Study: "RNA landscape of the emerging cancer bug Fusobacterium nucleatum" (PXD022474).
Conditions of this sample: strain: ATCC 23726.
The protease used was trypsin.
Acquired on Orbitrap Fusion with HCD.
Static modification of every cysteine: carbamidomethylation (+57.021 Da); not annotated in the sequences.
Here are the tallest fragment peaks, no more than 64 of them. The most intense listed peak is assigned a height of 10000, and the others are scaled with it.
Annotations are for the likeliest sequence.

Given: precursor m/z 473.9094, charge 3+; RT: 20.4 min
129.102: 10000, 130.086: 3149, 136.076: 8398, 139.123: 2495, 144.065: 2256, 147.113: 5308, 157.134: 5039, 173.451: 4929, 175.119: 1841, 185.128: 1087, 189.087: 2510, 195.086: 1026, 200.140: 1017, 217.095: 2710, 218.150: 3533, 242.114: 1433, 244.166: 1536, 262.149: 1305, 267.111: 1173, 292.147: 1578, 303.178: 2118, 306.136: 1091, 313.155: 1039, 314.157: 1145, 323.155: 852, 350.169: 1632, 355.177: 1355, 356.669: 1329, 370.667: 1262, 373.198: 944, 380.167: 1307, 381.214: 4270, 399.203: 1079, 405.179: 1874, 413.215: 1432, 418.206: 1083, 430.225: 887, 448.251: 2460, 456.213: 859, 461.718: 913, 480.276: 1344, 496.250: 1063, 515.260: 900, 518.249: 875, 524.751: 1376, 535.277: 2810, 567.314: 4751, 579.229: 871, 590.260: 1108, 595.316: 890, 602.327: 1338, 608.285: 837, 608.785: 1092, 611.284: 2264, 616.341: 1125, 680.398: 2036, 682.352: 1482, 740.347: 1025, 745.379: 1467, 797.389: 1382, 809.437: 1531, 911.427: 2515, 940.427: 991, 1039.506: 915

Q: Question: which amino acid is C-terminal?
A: The residue is lysine (K).

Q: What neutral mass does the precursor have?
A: The calculation (m/z − 1.00728) × 3 returns 1418.706 Da.

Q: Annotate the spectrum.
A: 147.11 -> y1+, 218.15 -> y2+, 381.21 -> y3+, 480.28 -> y4+, 567.31 -> y5+, 680.40 -> y6+, 809.44 -> y7+, 602.33 -> y10++, 611.28 -> b5+, 370.67 -> b6++, 940.43 -> b8+, 1039.51 -> b9+, 129.10 -> y1-H2O+, 130.09 -> y1-NH3+, 200.14 -> y2-H2O+, 456.21 -> b4-H2O+, 418.21 -> b7-H2O++, 461.72 -> b8-H2O++, 189.09 -> a2+, 350.17 -> internal-SVY, 496.25 -> internal-TKEH, 136.08 -> imm Y

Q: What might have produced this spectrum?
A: DTKEHELSVYAK
Estimated confidence: very high
Competing matches: none close